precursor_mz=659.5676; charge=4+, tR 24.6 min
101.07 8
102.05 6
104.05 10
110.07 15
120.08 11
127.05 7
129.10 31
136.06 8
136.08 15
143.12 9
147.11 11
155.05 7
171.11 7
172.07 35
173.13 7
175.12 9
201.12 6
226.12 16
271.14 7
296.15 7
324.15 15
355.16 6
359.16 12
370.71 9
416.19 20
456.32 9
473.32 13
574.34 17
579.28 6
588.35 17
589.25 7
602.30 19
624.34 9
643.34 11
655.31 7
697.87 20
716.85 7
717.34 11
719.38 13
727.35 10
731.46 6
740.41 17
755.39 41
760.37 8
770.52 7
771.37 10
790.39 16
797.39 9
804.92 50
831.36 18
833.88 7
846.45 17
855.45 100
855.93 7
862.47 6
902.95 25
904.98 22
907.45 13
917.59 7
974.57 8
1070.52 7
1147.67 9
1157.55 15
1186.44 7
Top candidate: HWHGAQNPQFFKSYGMMDGIKR
Confidence: 99%
Close rivals: n/a
Modifications: none; Precursor mass error: +1.5 ppm; Matched intensity: 33%; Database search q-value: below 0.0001; Protein match: Sulfatase (Amuc_0451, B2UNH7); Species: Akkermansia muciniphila
Fragment assignments: 175.12 (y1) | 473.32 (y4) | 588.35 (y5) | 719.38 (y6) | 907.45 (y8) | 1070.52 (y9) | 1157.55 (y10) | 579.28 (y10++) | 716.85 (y12++) | 790.39 (y13++) | 902.95 (y15++) | 602.30 (y15+++) | 324.15 (b2) | 359.16 (b6++) | 831.36 (b7) | 416.19 (b7++) | 296.15 (a2) | 655.31 (parent-NH3++++) | 101.07 (imm. Q) | 104.05 (imm. M) | 110.07 (imm. H) | 120.08 (imm. F) | 136.08 (imm. Y)

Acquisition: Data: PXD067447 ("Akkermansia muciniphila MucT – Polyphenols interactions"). Sample from Akkermansia muciniphila ATCC BAA-835. Experimental condition: strain: MucT (ATCC BAA-835); material: cells; medium: basal medium; treatment: vehicle control; time: 21 h. enzyme=trypsin. The instrument was Orbitrap Exploris 480, and the fragmentation method was HCD.